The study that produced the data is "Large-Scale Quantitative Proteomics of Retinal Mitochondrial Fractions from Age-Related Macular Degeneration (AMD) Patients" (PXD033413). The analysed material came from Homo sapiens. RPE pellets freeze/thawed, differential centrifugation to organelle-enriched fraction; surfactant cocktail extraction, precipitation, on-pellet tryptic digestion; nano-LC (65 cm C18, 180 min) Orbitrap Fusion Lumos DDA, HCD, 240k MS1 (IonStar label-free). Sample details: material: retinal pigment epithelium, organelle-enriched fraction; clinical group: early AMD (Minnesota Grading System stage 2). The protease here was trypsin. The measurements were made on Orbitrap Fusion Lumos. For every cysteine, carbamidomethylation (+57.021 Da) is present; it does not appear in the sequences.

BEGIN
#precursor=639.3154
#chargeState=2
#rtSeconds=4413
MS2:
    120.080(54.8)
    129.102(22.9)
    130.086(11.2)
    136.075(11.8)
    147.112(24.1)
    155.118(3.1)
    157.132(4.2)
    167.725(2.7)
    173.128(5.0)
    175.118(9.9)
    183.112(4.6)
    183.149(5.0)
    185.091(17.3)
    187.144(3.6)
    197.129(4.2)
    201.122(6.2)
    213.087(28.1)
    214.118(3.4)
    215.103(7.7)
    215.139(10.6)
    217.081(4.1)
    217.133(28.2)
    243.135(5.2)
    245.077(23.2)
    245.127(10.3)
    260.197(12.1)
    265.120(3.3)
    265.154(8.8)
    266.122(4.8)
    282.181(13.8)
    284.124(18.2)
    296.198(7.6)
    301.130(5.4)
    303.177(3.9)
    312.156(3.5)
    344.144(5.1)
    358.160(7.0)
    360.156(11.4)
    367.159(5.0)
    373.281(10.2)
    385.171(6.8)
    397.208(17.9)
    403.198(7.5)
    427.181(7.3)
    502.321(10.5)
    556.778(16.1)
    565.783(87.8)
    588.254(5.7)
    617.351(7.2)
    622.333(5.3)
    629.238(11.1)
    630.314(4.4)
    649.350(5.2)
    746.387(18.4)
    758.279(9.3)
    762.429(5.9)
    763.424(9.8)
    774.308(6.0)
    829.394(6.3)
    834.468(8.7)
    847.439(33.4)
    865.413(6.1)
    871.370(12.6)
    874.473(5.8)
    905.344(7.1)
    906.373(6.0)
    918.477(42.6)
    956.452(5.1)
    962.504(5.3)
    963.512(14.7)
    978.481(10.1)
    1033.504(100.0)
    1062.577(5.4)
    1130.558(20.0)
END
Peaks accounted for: 120.080 is imm. F; 129.102 is y1-H2O; 130.086 is y1-NH3; 147.112 is y1; 185.091 is int. PD-CO; 213.087 is int. PD; 215.139 is int. EL-CO; 217.081 is int. ED-CO; 217.133 is a2; 243.135 is int. EL; 245.077 is int. ED; 245.127 is b2; 260.197 is y2; 284.124 is int. PDA; 358.160 is int. DEL; 360.156 is b3; 373.281 is y3; 385.171 is int. PDAT; 502.321 is y4; 556.778 is y10-H2O^2; 565.783 is y10^2; 617.351 is y5; 629.238 is int. PDATED; 630.314 is prec-H2O^2; 746.387 is y6; 847.439 is y7; 905.344 is b8; 918.477 is y8; 1033.504 is y9; 1130.558 is y10
Call: FPDATEDELLK
Assignment confidence: confident
Competing matches: none
PTMs: none
Elemental formula: C57H88N12O21
Calculated monoisotopic mass: 1276.6187 Da
Bond coverage: 10 of 10
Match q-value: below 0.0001
Protein: Ras GTPase-activating-like protein IQGAP2 (IQGAP2, Q13576)
Protein's organism: Homo sapiens
Measured neutral mass: 1276.616 Da